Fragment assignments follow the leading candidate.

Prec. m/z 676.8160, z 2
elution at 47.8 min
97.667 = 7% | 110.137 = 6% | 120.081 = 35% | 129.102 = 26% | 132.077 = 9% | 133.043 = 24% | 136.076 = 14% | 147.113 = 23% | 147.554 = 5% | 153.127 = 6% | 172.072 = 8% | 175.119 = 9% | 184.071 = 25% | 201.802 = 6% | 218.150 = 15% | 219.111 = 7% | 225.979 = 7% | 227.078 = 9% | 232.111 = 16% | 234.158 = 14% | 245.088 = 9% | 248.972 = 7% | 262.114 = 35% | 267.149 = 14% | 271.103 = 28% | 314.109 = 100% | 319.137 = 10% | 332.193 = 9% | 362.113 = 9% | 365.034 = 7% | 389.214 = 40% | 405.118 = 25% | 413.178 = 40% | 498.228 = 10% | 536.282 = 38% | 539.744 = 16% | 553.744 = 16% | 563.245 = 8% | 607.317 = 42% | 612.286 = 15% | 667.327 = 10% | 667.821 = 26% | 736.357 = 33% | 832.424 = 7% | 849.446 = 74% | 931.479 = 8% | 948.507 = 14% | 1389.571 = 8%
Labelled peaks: 147.113 -> y1+, 218.150 -> y2+, 332.193 -> y3+, 389.214 -> y4+, 536.282 -> y5+, 607.317 -> y6+, 736.357 -> y7+, 849.446 -> y8+, 948.507 -> y9+, 245.088 -> b2+, 405.118 -> b3+, 129.102 -> y1-H2O+, 832.424 -> y8-NH3+, 931.479 -> y9-NH3+, 227.078 -> b2-H2O+, 667.821 -> parent-H2O++, 172.072 -> internal GN, 219.111 -> internal AF, 319.137 -> internal FGN, 120.081 -> immonium F, 133.043 -> immonium C(cam)
Candidate: (carb)-SNC(cam)VLEAFGNAK (prob. 0.99)
Matched intensity: 52%
Bonds covered: 10 of 11
From protein: Unconventional myosin-Id (MYO1D, O94832)
Residues: 141-152
Taxon: Homo sapiens
Observed mass: 1351.617 Da

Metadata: Sample origin: Homo sapiens. For digestion, trypsin was used. Fragmentation by HCD.